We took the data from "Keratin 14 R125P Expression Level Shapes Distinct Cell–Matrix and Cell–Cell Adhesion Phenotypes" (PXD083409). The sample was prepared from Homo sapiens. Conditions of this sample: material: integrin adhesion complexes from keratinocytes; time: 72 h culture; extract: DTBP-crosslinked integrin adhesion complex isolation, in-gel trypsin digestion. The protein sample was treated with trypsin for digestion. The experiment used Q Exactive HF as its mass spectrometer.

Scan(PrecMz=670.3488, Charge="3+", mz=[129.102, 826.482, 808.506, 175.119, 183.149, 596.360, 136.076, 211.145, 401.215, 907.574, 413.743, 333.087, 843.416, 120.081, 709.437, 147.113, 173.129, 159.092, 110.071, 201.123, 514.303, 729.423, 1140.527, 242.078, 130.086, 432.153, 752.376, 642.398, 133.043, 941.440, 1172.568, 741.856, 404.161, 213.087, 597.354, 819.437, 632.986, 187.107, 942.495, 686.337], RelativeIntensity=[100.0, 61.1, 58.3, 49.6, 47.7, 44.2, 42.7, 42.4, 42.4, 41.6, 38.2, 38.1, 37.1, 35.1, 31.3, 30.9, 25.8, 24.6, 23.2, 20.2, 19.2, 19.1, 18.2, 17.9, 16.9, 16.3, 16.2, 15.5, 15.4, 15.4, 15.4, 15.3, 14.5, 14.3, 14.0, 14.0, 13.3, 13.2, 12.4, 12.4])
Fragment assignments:
  175.119 y1
  401.215 y3
  514.303 y4
  642.398 y5
  729.423 y6
  826.482 y7
  413.743 y7(2+)
  1172.568 y10
  686.337 y12(2+)
  843.416 y14(2+)
  211.145 b2
  741.856 y13-NH3(2+)
  819.437 b7-H2O
  183.149 a2
  133.043 C(cam) immonium
  159.092 W immonium
Possible peptides:
1) LPLWQQAC[+57.0215]ADPSKIPER, probability 0.99
PTMs: carbamidomethylation on C8
Theoretical neutral mass: 2008.0200 Da
Share of listed intensity explained: 41%
Backbone bonds with an ion: 10 of 16
Protein: BAR/IMD domain-containing adapter protein 2 (BAIAP2, Q9UQB8)
Protein positions: 223-239
Species: Homo sapiens
Order not fixed by the main ion series: L1-P2, W4-Q5, Q6-A7, C8-D10, P15-E16